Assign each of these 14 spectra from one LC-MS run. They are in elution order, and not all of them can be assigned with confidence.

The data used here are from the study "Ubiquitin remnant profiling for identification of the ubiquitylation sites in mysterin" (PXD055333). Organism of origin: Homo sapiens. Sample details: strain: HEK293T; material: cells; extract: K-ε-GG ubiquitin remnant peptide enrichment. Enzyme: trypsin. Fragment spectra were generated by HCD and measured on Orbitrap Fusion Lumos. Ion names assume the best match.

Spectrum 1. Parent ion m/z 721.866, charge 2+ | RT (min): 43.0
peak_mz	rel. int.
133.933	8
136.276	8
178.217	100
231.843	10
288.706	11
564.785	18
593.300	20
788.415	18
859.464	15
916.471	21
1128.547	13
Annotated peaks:
y9^2: 564.785
y10^2: 593.300
y5: 788.415
y6: 859.464
y7: 916.471
y9: 1128.547
Ranked matches:
#1 LGSGPDGAEEIK(gg)R - 90%
Neutral mass: 1441.717 Da

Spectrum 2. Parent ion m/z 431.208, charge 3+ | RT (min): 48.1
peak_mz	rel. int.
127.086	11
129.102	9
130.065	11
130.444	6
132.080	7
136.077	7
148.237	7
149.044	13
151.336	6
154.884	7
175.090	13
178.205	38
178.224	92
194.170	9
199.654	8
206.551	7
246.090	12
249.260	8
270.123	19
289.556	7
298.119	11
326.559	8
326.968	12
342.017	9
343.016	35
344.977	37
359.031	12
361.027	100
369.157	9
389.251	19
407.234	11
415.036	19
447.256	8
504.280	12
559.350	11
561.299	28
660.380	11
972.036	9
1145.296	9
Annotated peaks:
y1-H2O: 129.102
b2-H2O: 298.119
b3-H2O: 369.157
y2: 389.251
y3: 504.280
y4: 561.299
y5: 660.380
Ranked matches:
#1 EWAMNVGDK(gg)K - 90%
Neutral mass: 1290.602 Da

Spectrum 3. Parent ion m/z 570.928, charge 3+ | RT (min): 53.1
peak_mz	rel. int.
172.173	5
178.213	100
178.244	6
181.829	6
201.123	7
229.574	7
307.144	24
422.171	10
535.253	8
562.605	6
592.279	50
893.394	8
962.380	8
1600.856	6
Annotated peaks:
b2: 201.123
y2: 307.144
y3: 422.171
y4: 535.253
y5: 592.279
y8: 893.394
Ranked matches:
#1 ISK(gg)DMEDSVGLDC(cam)K - 90%
Neutral mass: 1709.762 Da

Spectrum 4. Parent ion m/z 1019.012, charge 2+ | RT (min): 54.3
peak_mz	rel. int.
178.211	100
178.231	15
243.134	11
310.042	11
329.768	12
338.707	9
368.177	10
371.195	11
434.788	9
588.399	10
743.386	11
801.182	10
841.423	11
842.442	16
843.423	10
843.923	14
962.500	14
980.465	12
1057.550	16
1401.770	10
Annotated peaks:
b2: 243.134
b3: 371.195
b6: 842.442
b14-H2O^2: 843.423
b14-NH3^2: 843.923
y9: 980.465
Ranked matches:
#1 LEQTQK(gg)SKPVFSESLSD - 85%
#2 LEQTQKSK(gg)PVFSESLSD - 5%
The site of the modification is ambiguous.
Neutral mass: 2036.009 Da

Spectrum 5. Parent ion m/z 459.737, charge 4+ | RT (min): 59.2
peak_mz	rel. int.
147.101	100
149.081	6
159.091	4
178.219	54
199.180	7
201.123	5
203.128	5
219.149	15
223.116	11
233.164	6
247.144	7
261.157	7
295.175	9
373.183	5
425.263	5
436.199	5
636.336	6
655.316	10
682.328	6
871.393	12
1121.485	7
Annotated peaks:
a2: 219.149
b2: 247.144
y3: 425.263
y7^2: 436.199
y5: 655.316
y7: 871.393
y9: 1121.485
Ranked matches:
#1 VFIIK(gg)SYSEDDIHR - 90%
Neutral mass: 1834.919 Da

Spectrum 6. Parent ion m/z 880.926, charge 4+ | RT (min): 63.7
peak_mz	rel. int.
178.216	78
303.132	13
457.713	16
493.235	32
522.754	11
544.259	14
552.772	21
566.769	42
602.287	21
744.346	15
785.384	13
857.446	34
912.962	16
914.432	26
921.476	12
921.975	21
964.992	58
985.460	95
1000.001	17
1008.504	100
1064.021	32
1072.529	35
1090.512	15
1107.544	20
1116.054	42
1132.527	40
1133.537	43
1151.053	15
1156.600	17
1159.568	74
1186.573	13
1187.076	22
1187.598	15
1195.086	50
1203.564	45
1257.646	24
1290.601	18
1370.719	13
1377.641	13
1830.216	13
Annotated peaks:
internal-SSQ: 303.132
b7^2: 457.713
b8^2: 493.235
b9^2: 566.769
b10^2: 602.287
b13-H2O^2: 744.346
b6: 785.384
y14^2: 857.446
y15-NH3^2: 912.962
b7: 914.432
y15^2: 921.476
y15^2 M+1: 921.975
y16^2: 964.992
b8: 985.460
y17-NH3^2: 1000.001
y17^2: 1008.504
y18-NH3^2: 1064.021
y18^2: 1072.529
y19-NH3^2: 1107.544
y19^2: 1116.054
b9: 1132.527
b9 M+1: 1133.537
y20-NH3^2: 1151.053
y8: 1156.600
y20^2: 1159.568
y21-NH3^2: 1186.573
y21-NH3^2 M+1: 1187.076
y21^2: 1195.086
b10: 1203.564
y9: 1257.646
b11: 1290.601
y10: 1370.719
b12: 1377.641
Ranked matches:
#1 LQREEEEAFASSQSSQGAQSLTFSKFEEK(gg)K - 60%
#2 LQREEEEAFASSQSSQGAQSLTFSK(gg)FEEKK - 20%
#3 LQREEEEAFASSQSSQGAQSLTFSKFEEKK(gg) - 5%
The site of the modification is ambiguous.
Neutral mass: 3519.675 Da

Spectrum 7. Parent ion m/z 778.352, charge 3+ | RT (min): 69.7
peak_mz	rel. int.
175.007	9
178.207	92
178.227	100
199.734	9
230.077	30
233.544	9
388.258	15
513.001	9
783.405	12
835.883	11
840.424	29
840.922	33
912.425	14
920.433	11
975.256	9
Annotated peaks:
b2: 230.077
y3: 388.258
y13^2: 840.424
y13^2 M+1: 840.922
y14^2: 920.433
Ranked matches:
#1 DNYTC(cam)PTEEEYK(gg)AMVLQK - 60%
Neutral mass: 2332.034 Da

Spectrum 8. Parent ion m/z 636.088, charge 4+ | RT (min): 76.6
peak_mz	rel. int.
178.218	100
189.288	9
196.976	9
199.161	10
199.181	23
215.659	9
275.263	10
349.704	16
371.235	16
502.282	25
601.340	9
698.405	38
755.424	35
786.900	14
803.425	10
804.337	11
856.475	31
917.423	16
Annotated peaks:
y6^2: 349.704
y3: 371.235
y4: 502.282
y5: 601.340
y6: 698.405
y7: 755.424
b14^2: 786.900
b8: 804.337
y8: 856.475
b9: 917.423
Ranked matches:
#1 KGDSSAEELK(gg)LATQLTGPVMPVR - 90%
Neutral mass: 2540.323 Da

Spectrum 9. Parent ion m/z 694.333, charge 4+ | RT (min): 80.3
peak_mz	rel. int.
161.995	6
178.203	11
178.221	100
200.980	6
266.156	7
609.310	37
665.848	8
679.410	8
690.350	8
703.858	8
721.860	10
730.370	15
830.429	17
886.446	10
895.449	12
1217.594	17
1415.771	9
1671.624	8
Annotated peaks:
y3^2: 266.156
y9^2: 609.310
y10^2: 665.848
y11-NH3^2: 721.860
y11^2: 730.370
y13^2: 830.429
y14-NH3^2: 886.446
y9: 1217.594
Ranked matches:
#1 EYFGGFGEVESIELPMDNKTNK(gg)R - 35%
#2 EYFGGFGEVESIELPMDNK(gg)TNKR - 25%
The site of the modification is ambiguous.
Neutral mass: 2773.303 Da

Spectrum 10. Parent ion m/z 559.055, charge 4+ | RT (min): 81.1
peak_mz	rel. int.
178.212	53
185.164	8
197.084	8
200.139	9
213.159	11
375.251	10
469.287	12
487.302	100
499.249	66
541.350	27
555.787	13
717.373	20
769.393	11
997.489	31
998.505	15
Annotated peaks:
b4: 499.249
y8^2: 555.787
y5: 769.393
y7: 997.489
Ranked matches:
#1 QIQELVEAIVLPMNHK(gg)EK - 55%
Neutral mass: 2232.191 Da

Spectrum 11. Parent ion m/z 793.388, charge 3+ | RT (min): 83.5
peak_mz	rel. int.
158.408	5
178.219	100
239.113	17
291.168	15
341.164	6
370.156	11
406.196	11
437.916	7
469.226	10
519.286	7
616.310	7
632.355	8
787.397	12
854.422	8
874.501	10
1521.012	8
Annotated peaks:
b2: 239.113
y3: 291.168
b3: 370.156
y4: 406.196
b4: 469.226
y5: 519.286
y6: 632.355
precursor-H2O^3: 787.397
b8: 854.422
y7: 874.501
Ranked matches:
#1 THMVVANTMEDFQK(gg)ILDSGK - 90%
Neutral mass: 2377.142 Da

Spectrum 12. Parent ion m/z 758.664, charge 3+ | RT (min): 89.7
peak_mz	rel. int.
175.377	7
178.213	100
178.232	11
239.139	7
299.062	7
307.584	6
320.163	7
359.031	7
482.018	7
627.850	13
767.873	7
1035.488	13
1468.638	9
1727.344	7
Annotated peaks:
b2-H2O: 239.139
y8: 1035.488
y11: 1468.638
Ranked matches:
#1 (ac)-TLESMMAC(cam)C(cam)LSDEVK(gg)ESK - 55%
Neutral mass: 2272.970 Da

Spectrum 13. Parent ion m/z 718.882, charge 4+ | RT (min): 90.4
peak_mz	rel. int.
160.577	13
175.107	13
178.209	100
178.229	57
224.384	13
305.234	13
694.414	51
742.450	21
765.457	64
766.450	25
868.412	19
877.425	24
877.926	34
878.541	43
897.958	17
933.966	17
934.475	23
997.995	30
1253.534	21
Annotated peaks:
a2: 175.107
y6: 694.414
b6: 742.450
y7: 765.457
b15-H2O^2: 868.412
b15^2: 877.425
b15^2 M+1: 877.926
y8: 878.541
b16^2: 933.966
b16^2 M+1: 934.475
b17^2: 997.995
Ranked matches:
#1 TTLK(gg)ALPEGAC(cam)HLSC(cam)LQIASFLLSK - 90%
Neutral mass: 2871.499 Da

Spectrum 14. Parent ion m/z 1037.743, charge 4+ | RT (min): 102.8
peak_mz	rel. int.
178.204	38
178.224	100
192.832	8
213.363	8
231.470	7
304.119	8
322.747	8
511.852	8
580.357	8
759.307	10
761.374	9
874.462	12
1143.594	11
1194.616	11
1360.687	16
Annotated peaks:
y6: 761.374
y7: 874.462
y20^2: 1194.616
y11: 1360.687
Ranked matches:
#1 QLAEEPMDTDQGNSMLSAIQSEVAK(gg)NQMLIEEEVQK - 60%
Neutral mass: 4146.943 Da